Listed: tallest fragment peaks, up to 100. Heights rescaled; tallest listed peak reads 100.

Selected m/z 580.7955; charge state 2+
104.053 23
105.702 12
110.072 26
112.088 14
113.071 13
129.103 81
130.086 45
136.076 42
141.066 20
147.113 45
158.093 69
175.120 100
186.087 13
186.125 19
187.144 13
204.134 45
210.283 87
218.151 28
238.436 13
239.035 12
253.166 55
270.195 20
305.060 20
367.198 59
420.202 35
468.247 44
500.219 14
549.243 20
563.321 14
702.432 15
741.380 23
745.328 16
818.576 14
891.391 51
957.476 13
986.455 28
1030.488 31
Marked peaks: y1 +R = 175.120 | y3 +NM = 420.202 | y4 +E = 549.243 | y7 +ENV = 891.391 | b2 +IR = 270.195 | b6 = 741.380 | b8 +NM = 986.455 | y1-NH3 = 158.093 | y6-NH3 = 745.328 | y8-NH3 = 1030.488 | b2-NH3 = 253.166 | immonium M = 104.053 | immonium R-NH3 = 112.088
Best hit: IRENVENMR - very strong, 99%
Modifications: none
Theoretical neutral mass: 1159.5768 Da
Mass error: -0.3 ppm
Cleavages seen: 4 of 8
Source protein: Chorismate synthase (aroC, P31104)
Neutral mass: 1159.576 Da
Stretches of unproven order: I1-R2, E3-V5, N7-M8

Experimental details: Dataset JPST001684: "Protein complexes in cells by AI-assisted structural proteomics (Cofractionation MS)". Organism: Bacillus subtilis subsp. subtilis str. 168. Experimental condition: strain: 168. Cleaved with trypsin. Source instrument: Q Exactive.